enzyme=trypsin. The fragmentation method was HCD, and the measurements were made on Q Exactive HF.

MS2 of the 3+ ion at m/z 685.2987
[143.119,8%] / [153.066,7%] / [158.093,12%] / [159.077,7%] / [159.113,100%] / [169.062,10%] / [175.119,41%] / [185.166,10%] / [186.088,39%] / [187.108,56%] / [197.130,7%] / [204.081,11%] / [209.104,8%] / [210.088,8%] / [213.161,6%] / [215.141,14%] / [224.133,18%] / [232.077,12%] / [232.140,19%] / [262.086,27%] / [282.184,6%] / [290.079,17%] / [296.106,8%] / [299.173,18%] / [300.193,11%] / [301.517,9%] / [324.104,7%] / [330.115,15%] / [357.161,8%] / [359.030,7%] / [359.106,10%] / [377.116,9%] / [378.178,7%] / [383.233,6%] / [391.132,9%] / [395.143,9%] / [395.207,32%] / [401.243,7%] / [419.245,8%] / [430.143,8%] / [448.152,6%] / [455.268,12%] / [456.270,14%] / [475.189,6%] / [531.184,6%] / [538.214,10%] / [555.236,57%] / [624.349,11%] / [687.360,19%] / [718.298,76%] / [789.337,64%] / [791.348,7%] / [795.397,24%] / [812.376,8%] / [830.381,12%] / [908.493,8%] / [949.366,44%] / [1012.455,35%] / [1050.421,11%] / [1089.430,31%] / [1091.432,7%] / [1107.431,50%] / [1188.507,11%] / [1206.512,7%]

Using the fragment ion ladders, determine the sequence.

The precursor's neutral mass is 2052.874 Da, given m/z 685.2987 and charge 3+.

y series, reading in from the C-terminus, initial value water plus a proton (19.018):
y1 175.119: +156.101 = R
y2 232.140: +57.021 = G
y3 395.207: +163.067 = Y
y4 555.236: +160.029 = C(+57.02)
y5 718.298: +163.062 = Y
y6 789.337: +71.039 = A
y7 949.366: +160.029 = C(+57.02)
y8 1050.421: +101.055 = T
y9 1107.431: +57.010 = G
y10 1206.512: +99.081 = V
MH+ minus the last y ion: 847.37 = a gap, not read here

Reading from the N-terminal end, the b series starts at a proton (1.007):
b2 187.108: +186.101 = perhaps S + V (order unknown)
b3 300.193: +113.085 = L/I
b4 401.243: +101.050 = T

Joining the ladders at b 401.243 and y 1206.512: 447.13 = a gap, not read here

That gives [gap 186.101]LT[gap 447.13]VGTC[Carbamidomethyl]AYC[Carbamidomethyl]YGR; these steps do not settle the rest. Any L could be I.

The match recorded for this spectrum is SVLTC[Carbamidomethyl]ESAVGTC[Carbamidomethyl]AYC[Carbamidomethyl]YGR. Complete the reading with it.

186.101 = SV (calculated 186.100)
447.13 = C[Carbamidomethyl]ESA (calculated 447.142)
Whole peptide: calculated 2052.870 Da, measured 2052.874.

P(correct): 99%
What each peak is: y1-17 158.093, int(SA) 159.077, a2 159.113, y1 175.119, int(VL-28) 185.166, b2 187.108, int(LT-18) 197.130, int(C[Carbamidomethyl]A-28) 204.081, int(VL) 213.161, int(LT) 215.141, int(C[Carbamidomethyl]A) 232.077, y2 232.140, int(TC[Carbamidomethyl]) 262.086, b3-18 282.184, int(C[Carbamidomethyl]E) 290.079, int(YC[Carbamidomethyl]-28) 296.106, b3 300.193, int(YC[Carbamidomethyl]) 324.104, int(C[Carbamidomethyl]ES-18) 359.106, int(C[Carbamidomethyl]ES) 377.116, y3-17 378.178, b4-18 383.233, int(TC[Carbamidomethyl]E) 391.132, y3 395.207, b4 401.243, int(C[Carbamidomethyl]ESA) 448.152, y7^2 475.189, y4-17 538.214, y4 555.236, y5 718.298, y6 789.337, b8-18 830.381, y7 949.366, y8 1050.421, y9-18 1089.430, y9 1107.431, y10-18 1188.507, y10 1206.512